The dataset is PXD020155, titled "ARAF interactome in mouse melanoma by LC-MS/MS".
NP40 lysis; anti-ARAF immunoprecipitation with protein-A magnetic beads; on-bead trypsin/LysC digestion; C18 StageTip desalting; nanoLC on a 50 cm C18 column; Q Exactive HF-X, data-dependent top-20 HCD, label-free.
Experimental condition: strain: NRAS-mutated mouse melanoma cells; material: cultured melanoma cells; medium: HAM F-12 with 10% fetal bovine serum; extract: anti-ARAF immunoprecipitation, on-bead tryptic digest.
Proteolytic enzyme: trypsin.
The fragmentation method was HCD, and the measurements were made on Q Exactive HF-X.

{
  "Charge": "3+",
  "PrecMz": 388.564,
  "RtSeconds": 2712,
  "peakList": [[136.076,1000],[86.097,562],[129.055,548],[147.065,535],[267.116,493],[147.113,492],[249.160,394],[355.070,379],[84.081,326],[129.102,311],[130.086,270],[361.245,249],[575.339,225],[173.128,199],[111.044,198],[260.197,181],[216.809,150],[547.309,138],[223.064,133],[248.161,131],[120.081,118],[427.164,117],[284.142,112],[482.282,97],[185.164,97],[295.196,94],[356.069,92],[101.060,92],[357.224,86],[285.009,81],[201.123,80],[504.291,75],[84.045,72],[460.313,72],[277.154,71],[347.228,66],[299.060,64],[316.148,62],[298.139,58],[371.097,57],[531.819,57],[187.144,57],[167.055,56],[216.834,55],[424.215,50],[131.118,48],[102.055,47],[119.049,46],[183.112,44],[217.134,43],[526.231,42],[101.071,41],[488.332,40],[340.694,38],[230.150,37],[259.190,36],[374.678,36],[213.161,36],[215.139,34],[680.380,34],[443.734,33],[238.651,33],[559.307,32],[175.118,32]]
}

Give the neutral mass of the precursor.
It comes to 1162.670 Da, via (m/z − 1.00728) × 3.

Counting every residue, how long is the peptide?
The peptide is 10 residues long.

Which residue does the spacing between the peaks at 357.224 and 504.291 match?
The residue mass of phenylalanine (F) is 147.068, which matches the gap of 147.067.

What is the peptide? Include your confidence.
TVRFIGELTK
Confidence: 0.99
Also possible: none in contention

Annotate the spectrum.
y1 +K	147.113
y2 +T	248.161
y3 +L	361.245
y5 +GE	547.309
y8^2 +RFI	482.282
y9^2 +V	531.819
b2 +TV	201.123
b3 +R	357.224
b4 +F	504.291
y1-18	129.102
y1-17	130.086
y2-18	230.150
b2-18	183.112
a2	173.128
imm. E-18	84.045
imm. K-17	84.081
imm. L/I	86.097
imm. E	102.055
imm. F	120.081

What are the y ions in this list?
y1, y2, y3, y5, y8 and y9.